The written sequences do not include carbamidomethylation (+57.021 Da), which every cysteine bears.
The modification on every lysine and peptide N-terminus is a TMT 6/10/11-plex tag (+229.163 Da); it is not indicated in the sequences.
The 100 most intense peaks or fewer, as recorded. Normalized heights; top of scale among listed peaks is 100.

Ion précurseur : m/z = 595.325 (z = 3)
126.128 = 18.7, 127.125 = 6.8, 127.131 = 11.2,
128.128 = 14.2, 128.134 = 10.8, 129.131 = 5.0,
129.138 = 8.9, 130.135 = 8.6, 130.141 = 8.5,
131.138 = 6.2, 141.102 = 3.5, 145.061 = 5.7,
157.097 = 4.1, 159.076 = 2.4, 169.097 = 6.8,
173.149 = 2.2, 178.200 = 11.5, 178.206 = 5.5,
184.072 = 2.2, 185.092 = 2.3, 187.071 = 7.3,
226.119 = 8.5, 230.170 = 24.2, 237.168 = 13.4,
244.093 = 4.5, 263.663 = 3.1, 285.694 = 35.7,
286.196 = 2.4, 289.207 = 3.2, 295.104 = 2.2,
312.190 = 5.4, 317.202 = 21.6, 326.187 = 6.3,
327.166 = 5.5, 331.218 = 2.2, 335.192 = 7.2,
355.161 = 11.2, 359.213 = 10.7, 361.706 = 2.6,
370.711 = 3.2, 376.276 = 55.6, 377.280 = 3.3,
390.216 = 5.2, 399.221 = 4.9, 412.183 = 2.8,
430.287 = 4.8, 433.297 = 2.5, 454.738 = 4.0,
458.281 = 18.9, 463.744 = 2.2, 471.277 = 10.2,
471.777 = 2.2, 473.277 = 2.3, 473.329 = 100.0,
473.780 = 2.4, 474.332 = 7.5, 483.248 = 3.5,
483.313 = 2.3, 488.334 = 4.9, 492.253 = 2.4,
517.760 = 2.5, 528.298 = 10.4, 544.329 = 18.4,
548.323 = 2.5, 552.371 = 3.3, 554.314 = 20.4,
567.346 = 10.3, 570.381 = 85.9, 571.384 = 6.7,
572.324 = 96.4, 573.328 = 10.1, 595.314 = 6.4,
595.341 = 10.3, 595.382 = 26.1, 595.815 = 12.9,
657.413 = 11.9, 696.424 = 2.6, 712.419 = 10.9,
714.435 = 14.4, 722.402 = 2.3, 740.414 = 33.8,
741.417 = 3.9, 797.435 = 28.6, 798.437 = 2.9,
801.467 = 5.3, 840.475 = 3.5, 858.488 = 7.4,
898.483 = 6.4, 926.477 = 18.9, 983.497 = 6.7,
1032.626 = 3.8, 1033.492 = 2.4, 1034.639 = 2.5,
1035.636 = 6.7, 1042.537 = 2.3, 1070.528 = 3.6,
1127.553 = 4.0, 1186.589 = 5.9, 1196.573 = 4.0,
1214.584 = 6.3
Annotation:
  376.276 y(1) +K
  473.329 y(2) +P
  237.168 y(2)++
  570.381 y(3) +P
  285.694 y(3)++
  657.413 y(4) +S
  714.435 y(5) +G
  801.467 y(6) +S
  858.488 y(7) +G
  317.202 b(1) +S
  471.277 b(3) +PG
  572.324 b(4) +T
  740.414 b(6) +PA
  797.435 b(7) +G
  926.477 b(8) +E
  983.497 b(9) +G
  1070.528 b(10) +S
  1127.553 b(11) +G
  1214.584 b(12) +S
  552.371 y(3)-H2O
  696.424 y(5)-H2O
  840.475 y(7)-H2O
  554.314 b(4)-H2O
  722.402 b(6)-H2O
  1196.573 b(12)-H2O
  289.207 a(1)
  544.329 a(4)
  712.419 a(6)
  898.483 a(8)
  1042.537 a(10)
  1186.589 a(12)
  141.102 PA-CO internal
  145.061 GS internal
  157.097 SP-CO internal
  159.076 GT internal
  169.097 PA internal
  185.092 SP internal
  187.071 GE internal
  226.119 PAG internal
  244.093 GEG internal
  327.166 GTPA internal
  355.161 PAGE internal
  412.183 PAGEG internal
  230.170 intact tag
  126.128 reporter ion
  127.125 reporter ion
  127.131 reporter ion
  128.128 reporter ion
  128.134 reporter ion
  129.131 reporter ion
  129.138 reporter ion
  130.135 reporter ion
  130.141 reporter ion
  131.138 reporter ion
  286.196 y(3)++ isotope
  377.280 y(1) isotope
  474.332 y(2) isotope
  571.384 y(3) isotope
  573.328 b(4) isotope
  741.417 b(6) isotope
  798.437 b(7) isotope
Peptide: SPGTPAGEGSGSPPK
Confidence in the match: near certain, 99%
Mods: only the fixed ones
Calculated mass: 1782.9518 Da
Intensity explained: 80%
Species: Mus musculus
Precursor neutral mass: 1782.953 Da
Order not shown by the fragments: P2-G3, P5-A6

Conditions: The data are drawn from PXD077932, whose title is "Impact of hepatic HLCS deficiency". Organism of origin: Mus musculus. Sample conditions: run type: fraction series; material: liver; genotype: Hlcs floxed; time: 24 h fasted; tmt mix: eGFP-injected control and iCre-injected Hlcs liver knockout; fraction: 16. The protein sample was treated with trypsin for digestion. For these measurements the instrument was Orbitrap Fusion Lumos and fragmentation was done by HCD.